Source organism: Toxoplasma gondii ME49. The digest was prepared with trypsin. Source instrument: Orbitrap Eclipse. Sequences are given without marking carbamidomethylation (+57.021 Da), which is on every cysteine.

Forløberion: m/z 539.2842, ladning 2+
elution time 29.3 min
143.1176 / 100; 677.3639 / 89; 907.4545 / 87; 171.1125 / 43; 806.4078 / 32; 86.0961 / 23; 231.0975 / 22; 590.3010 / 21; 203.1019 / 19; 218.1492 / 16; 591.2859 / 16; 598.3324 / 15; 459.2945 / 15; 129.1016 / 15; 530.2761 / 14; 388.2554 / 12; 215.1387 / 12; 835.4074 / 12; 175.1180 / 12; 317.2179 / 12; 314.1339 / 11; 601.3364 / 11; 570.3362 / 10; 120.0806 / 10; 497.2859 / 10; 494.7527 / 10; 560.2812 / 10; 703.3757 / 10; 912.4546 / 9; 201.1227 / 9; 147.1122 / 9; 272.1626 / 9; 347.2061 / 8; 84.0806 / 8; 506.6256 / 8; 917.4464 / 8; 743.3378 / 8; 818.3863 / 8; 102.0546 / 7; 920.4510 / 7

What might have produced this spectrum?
{"AVTESMAAVAK": "firm, 99%"}

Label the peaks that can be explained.
  147.11 y1
  218.15 y2
  317.22 y3
  388.26 y4
  459.29 y5
  677.36 y7
  806.41 y8
  907.45 y9
  171.11 b2
  272.16 b3
  129.10 y1-H2O
  201.12 y2-NH3
  743.34 b8-H2O
  143.12 a2
  530.28 parent-H2O++
  203.10 internal TE-CO
  231.10 internal TE
  84.08 imm K-NH3
  102.05 imm E

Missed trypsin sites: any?
It has none.